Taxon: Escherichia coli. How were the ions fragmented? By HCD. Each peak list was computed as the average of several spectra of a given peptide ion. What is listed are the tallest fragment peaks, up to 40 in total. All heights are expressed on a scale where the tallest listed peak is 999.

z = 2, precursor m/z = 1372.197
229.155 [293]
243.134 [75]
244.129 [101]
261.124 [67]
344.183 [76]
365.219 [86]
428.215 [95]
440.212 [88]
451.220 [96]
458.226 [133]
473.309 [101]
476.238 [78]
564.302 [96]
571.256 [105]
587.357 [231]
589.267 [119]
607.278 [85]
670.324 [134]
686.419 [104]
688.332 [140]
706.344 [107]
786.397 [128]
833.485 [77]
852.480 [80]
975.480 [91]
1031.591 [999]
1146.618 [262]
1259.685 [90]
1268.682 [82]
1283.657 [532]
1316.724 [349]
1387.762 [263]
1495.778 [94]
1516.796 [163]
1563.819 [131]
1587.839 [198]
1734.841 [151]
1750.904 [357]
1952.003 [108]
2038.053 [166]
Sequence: TTTTAMVSSIYAEAGLDPTFVNGGLVK 0.99
Mods: none
Molecular formula: C121H195N29O41S
Calculated mass: 2742.3786 Da
Bond coverage: 14 of 26
Stretches of unproven order: T1-A5, S8-I10, G15-L16, P18-T19, G23-K27
What each peak is:
| m/z | ion |
|---|---|
| 229.155 | y2-NH3 |
| 451.220 | int SSIY |
| 458.226 | b5-H2O |
| 473.309 | y5 |
| 476.238 | b5 |
| 587.357 | y6 |
| 589.267 | b6-H2O |
| 607.278 | b6 |
| 686.419 | y7 |
| 688.332 | b7-H2O |
| 706.344 | b7 |
| 833.485 | y8 |
| 975.480 | b10-H2O |
| 1031.591 | y10 |
| 1146.618 | y11 |
| 1316.724 | y13 |
| 1387.762 | y14 |
| 1516.796 | y15 |
| 1587.839 | y16 |
| 1750.904 | y17 |
| 2038.053 | y20 |